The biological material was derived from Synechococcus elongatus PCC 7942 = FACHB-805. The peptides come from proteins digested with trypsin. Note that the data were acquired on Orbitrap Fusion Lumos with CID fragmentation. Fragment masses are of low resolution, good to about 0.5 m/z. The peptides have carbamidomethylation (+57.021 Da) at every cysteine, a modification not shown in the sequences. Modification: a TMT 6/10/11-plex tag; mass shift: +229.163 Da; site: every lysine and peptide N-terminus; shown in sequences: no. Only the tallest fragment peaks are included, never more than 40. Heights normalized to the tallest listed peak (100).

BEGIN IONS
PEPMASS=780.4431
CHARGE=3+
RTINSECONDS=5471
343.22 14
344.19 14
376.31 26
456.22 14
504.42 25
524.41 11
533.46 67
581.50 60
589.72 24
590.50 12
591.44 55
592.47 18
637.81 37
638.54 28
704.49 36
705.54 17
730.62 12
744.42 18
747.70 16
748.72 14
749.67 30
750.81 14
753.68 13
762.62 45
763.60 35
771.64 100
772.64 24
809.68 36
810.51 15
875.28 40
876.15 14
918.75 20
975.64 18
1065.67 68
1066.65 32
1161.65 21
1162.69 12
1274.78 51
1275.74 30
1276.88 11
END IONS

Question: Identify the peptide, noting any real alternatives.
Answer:
* FVLQNSGWLPTYISQK - near certain, 99%

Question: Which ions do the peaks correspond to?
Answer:
376.31 y1
504.42 y2
533.46 y7 2+
581.50 b8 2+
589.72 y8 2+
591.44 y3
592.47 y3 13C
637.81 b9 2+
704.49 y4
705.54 y4 13C
809.68 b12-H2O 2+
875.28 b13 2+
918.75 b14 2+
975.64 b7
1065.67 y7
1066.65 y7 13C
1161.65 b8
1162.69 b8 13C
1274.78 b9
1275.74 b9 13C

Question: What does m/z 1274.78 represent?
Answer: The peak at m/z 1274.78 is assigned to b9, which represents the first 9 residues (FVLQNSGWL), charge 1+.

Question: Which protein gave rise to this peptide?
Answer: Peptidase M14, carboxypeptidase A (SEC0015, Q8KPU3), residues 458 to 473.

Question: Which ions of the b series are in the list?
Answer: b7, b8, b9, b13 and b14.

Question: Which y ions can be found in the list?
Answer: y1, y2, y3, y4, y7 and y8.